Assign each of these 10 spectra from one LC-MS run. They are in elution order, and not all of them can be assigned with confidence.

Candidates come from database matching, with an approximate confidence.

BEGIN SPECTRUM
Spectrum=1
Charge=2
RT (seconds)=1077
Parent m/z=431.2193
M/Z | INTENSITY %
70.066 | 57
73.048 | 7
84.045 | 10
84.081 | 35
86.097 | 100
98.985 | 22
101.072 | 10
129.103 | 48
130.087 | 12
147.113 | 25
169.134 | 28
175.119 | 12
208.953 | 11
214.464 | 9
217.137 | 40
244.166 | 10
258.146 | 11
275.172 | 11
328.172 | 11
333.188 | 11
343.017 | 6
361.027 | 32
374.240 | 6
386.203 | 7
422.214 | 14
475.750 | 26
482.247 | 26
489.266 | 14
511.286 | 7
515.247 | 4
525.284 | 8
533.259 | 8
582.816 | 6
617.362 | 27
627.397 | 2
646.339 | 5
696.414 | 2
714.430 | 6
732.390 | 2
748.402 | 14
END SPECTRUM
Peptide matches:
1) QSLEEQK (0.80)
Ion assignments:
imm(E-H2O)	84.05
imm(K-NH3)	84.08
imm(L/I)	86.10
a1	101.07
y1-H2O	129.10
y1-NH3	130.09
y1	147.11
y2-NH3	258.15
y2	275.17
y3-H2O	386.20
p-H2O^2	422.21
y4-H2O	515.25
y4	533.26
y5	646.34

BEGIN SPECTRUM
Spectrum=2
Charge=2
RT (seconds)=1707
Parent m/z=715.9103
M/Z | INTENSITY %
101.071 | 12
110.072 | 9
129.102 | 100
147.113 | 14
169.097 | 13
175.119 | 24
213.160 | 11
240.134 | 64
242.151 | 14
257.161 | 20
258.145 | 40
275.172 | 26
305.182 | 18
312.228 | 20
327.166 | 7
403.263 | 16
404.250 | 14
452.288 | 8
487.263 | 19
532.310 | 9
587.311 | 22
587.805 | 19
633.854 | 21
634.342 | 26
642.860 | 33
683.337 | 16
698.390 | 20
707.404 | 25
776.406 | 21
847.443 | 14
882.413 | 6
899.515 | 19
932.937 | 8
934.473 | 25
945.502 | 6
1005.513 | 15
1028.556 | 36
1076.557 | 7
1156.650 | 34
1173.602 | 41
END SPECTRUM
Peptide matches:
1) GRAVMISAIEKQK (0.90)
Modified residues: none
Mass error: -1.0 ppm
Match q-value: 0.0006
Source protein: Splicing factor 3B subunit 3 (Sf3b3, Q921M3)
Protein positions: 127-139
Ion assignments:
imm(Q)	101.07
y1-H2O	129.10
y1	147.11
y2-H2O	257.16
y2-NH3	258.15
y2	275.17
y3	403.26
y4	532.31
b12-H2O^2	633.85
b12-NH3^2	634.34
b12^2	642.86
p-NH3^2	707.40
b9	899.52
b10	1028.56
b11	1156.65
Apparently also in the isolation window: KEPAASAAAFPSQR [z=2] - y1 175.12, y4 487.26, y7 776.41, y8 847.44, y9 934.47, y10 1005.51, y11 1076.56, y12 1173.60

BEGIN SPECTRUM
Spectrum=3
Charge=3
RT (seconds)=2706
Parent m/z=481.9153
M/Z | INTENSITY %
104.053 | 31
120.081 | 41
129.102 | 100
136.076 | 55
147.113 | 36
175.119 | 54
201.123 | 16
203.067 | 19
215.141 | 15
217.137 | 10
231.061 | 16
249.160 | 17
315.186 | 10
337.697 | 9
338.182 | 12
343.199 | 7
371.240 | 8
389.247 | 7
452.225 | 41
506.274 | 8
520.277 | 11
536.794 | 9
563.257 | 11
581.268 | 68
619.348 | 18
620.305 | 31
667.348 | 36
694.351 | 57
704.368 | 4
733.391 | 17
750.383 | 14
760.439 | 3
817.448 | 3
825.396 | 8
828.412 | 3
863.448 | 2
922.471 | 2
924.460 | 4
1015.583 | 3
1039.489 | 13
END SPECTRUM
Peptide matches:
1) LYKDVMLENYR (0.99)
Modified residues: none
Mass error: +0.9 ppm
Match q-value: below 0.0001
Ion assignments:
imm(M)	104.05
imm(Y)	136.08
y1	175.12
a2	249.16
y2	338.18
int KDV	343.20
y3	452.23
b4	520.28
y4-H2O	563.26
y4	581.27
b5	619.35
y5	694.35
b6	750.38
y6	825.40
y7	924.46
y8	1039.49

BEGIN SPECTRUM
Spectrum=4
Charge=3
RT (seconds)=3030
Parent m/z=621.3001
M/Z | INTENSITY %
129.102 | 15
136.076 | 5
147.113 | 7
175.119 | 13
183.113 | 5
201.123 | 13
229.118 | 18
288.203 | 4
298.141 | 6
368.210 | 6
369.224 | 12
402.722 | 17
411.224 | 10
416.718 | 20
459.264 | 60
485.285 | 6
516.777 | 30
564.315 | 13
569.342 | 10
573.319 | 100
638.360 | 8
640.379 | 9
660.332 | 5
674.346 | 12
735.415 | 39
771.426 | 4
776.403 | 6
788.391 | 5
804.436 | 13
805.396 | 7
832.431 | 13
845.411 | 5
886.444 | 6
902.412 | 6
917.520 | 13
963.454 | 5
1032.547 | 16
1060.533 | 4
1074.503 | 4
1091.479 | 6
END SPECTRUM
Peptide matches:
1) ERSSSLQGMDMASLPPR (0.90)
Modified residues: none
Mass error: -2.0 ppm
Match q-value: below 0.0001
Source protein: pre-mRNA 3' end processing protein WDR33 (Wdr33, Q8K4P0)
Protein positions: 1209-1225
Ion assignments:
y1	175.12
y3	369.22
y5	569.34
y6	640.38
b6	660.33
y7	771.43
b7	788.39
b8	845.41
y8	886.44
y10	1074.50
b10	1091.48

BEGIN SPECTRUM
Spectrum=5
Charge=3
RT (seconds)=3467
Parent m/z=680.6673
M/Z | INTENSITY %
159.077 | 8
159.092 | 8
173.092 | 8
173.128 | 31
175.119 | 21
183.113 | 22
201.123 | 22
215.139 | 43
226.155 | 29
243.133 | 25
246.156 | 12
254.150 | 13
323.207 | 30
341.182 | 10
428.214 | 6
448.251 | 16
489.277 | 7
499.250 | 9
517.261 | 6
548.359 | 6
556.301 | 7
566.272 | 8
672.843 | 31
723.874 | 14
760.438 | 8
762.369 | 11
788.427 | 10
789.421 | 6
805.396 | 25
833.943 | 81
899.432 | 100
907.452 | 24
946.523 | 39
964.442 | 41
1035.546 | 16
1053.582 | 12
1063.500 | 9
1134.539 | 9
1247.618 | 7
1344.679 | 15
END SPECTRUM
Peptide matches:
1) LESTYEIRQDIEDSVSR (0.90)
Modified residues: none
Mass error: -0.3 ppm
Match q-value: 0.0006
Source protein: RNA helicase aquarius (Aqr, Q8CFQ3)
Protein positions: 475-491
Ion assignments:
y1	175.12
a2	215.14
b2	243.13
y4	448.25
y7	805.40
y15^2	899.43
Apparently also in the isolation window: VTASSGITIPKPPKPPDKPLMPYMR [z=4] - b2 201.12, y4 566.27, y7 907.45, y8 1035.55, y10 1247.62, y11 1344.68

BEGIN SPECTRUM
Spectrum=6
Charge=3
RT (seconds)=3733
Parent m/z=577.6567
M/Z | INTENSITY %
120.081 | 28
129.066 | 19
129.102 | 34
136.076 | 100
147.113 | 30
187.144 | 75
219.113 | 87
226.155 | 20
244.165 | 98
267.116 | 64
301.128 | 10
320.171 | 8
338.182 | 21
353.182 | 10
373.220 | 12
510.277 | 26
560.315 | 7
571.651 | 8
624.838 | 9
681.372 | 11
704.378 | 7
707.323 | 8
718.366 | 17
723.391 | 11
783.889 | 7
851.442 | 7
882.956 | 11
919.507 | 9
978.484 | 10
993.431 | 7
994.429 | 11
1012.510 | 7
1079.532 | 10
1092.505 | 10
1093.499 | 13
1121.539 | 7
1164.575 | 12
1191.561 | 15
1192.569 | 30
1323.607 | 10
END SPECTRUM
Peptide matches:
1) QQLLESLSKETDVLK (0.90)
Modified residues: none
Mass error: +1.2 ppm
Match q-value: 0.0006
Source protein: Centrosomal protein of 55 kDa (Cep55, Q8BT07)
Protein positions: 115-129
Ion assignments:
y1-H2O	129.10
y1	147.11
b3-NH3	353.18
y10^2	560.32
p-H2O^3	571.65
y11^2	624.84
y12^2	681.37
y6	704.38
y8	919.51

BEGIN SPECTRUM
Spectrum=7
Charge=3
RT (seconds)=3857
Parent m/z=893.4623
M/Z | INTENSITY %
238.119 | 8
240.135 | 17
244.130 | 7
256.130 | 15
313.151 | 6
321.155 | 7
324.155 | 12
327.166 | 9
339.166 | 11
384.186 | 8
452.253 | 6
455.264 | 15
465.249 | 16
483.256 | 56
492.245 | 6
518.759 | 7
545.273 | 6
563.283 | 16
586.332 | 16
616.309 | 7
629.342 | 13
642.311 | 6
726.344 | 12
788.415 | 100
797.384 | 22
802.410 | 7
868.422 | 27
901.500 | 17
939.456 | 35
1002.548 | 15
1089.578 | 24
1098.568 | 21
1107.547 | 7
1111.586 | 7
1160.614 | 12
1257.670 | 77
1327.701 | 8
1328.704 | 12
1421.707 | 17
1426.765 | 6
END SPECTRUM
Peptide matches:
1) GVSPAAPPEPAAYAAAPASTLPSQTVEK (0.90)
Modified residues: none
Mass error: +1.9 ppm
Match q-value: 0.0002
Source protein: Zinc finger protein 296 (Znf296, E9Q6W4)
Protein positions: 278-305
Ion assignments:
int SPA-H2O	238.12
int PAA	240.14
b3	244.13
int SPA	256.13
int PSQ	313.15
int PPE	324.16
int SPAA	327.17
a6	455.26
b6-H2O	465.25
b6	483.26
int PPEPA	492.25
int PAAYAA	545.27
int PAAPPE	563.28
y12^2	629.34
int PSQTVE	642.31
y7	788.42
y8	901.50
y9	1002.55
y10	1089.58
y22^2	1098.57
y11	1160.61
y12	1257.67
y13	1328.70
b16	1421.71

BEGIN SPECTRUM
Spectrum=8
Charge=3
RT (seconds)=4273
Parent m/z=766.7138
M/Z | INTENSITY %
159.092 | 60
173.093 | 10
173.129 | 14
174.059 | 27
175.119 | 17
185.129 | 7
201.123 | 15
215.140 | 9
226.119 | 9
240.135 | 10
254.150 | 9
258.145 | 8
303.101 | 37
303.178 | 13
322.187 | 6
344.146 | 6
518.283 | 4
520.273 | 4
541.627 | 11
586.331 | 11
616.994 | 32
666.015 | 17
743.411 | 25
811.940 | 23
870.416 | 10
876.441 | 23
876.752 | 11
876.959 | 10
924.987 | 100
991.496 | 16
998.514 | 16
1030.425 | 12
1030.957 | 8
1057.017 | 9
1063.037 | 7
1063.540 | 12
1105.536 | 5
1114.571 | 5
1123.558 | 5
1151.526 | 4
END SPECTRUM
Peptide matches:
1) [+42.0106]-MEFPEHSQQLLQSLREQR (0.90)
Modified residues: acetylation on the N-terminus
Mass error: -1.2 ppm
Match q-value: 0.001
Source protein: Zinc finger and BTB domain-containing protein 3 (Zbtb3, Q91X45)
Protein positions: 1-18
Ion assignments:
int SL-CO	173.13
b1	174.06
y1	175.12
int SL	201.12
b2	303.10
y2	303.18
y15^3	616.99
y16^3	666.02
y12^2	743.41
y13^2	811.94
y15^2	924.99
y16^2	998.51
y17^2	1063.04
y17^2 M+1	1063.54

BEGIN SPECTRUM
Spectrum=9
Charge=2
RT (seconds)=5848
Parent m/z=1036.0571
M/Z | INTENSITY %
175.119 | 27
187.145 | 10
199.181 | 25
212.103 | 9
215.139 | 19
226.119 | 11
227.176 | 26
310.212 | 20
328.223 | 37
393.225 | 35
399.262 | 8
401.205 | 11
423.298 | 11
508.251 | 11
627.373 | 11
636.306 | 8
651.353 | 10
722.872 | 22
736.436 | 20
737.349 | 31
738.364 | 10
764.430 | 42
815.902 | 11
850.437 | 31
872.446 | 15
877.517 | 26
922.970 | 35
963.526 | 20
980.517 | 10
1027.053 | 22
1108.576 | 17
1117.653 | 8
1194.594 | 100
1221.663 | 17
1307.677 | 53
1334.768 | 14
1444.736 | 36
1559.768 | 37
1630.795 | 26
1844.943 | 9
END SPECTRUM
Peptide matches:
1) LITLADHICQIITQDFAR (0.99)
Modified residues: none
Mass error: +3.1 ppm
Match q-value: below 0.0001
Source protein: Nuclear receptor corepressor 1 (Ncor1, Q60974)
Protein positions: 2066-2083
Ion assignments:
y1	175.12
int IT-CO	187.15
a2	199.18
int IT	215.14
b2	227.18
b3-H2O	310.21
b3	328.22
y3	393.23
int ITLA	399.26
int TLAD	401.21
b4-H2O	423.30
y4	508.25
b6	627.37
y5	636.31
y12^2	722.87
a7	736.44
y6	737.35
b7	764.43
y14^2	815.90
y7	850.44
y15^2	872.45
b8	877.52
y16^2	922.97
y8	963.53
b9	980.52
p-H2O^2	1027.05
b10	1108.58
y10	1194.59
b11	1221.66
y11	1307.68
b12	1334.77
y12	1444.74
y13	1559.77
y14	1630.80
y16	1844.94

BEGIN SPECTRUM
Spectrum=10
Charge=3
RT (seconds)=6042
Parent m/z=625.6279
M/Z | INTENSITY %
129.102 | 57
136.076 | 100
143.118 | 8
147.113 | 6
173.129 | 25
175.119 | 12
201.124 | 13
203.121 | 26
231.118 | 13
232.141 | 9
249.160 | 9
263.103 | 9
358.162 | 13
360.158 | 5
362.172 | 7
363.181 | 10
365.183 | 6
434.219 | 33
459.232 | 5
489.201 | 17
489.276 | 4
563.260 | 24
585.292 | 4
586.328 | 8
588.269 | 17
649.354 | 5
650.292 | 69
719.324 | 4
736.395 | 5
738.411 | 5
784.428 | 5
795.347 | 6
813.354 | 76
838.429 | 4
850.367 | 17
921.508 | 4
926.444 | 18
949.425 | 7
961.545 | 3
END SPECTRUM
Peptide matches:
1) MVEEVFDVLYSEAMGR (0.99)
Modified residues: none
Mass error: +1.5 ppm
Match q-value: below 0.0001
Ion assignments:
imm(Y)	136.08
y1	175.12
a2	203.12
b2	231.12
y2	232.14
int FD	263.10
int VEE	358.16
b3	360.16
int VFD	362.17
y3	363.18
y4	434.22
b4	489.20
y5	563.26
b5	588.27
y6	650.29
y7-H2O	795.35
y7	813.35
b7	850.37
y8	926.44
b8	949.43

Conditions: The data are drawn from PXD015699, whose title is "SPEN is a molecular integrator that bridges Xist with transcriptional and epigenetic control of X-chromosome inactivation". Species: Mus musculus. Conditions of this sample: material: nuclear extract; extract: GFP-trap immunoprecipitate. Digestion protease: trypsin. Data were collected with HCD fragmentation on Q Exactive HF-X.